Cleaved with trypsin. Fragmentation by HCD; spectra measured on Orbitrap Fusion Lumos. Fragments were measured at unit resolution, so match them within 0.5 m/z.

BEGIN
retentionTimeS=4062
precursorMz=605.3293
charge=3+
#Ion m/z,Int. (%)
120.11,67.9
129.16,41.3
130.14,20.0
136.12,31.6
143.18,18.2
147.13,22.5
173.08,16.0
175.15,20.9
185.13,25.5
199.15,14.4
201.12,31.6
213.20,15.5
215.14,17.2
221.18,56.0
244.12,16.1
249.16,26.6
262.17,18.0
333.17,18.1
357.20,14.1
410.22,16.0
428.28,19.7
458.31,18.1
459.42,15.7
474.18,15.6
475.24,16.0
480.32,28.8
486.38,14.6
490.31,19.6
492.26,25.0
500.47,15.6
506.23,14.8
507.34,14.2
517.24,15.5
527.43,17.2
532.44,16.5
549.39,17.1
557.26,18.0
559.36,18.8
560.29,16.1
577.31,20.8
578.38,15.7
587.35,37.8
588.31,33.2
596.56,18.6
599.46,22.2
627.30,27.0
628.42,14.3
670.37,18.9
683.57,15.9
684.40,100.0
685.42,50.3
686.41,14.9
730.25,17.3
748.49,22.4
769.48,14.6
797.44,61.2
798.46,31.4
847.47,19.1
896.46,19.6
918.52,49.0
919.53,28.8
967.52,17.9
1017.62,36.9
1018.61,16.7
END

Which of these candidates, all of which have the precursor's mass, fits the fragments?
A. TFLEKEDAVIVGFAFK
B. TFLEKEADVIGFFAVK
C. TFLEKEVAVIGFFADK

TFLEKEVAVIGFFADK, labeled C.

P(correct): 0.99
What each peak is:
120.11	imm. F
129.16	y1-H2O
147.13	y1
221.18	a2
244.12	y2-H2O
249.16	b2
262.17	y2
333.17	y3
480.32	y4
500.47	b9-H2O²⁺
599.46	p-H2O³⁺
627.30	y5
628.42	y5 isotope
684.40	y6
685.42	y6 isotope
748.49	b6
797.44	y7
798.46	y7 isotope
847.47	b7
896.46	y8
918.52	b8
919.53	b8 isotope
967.52	y9
1017.62	b9
1018.61	b9 isotope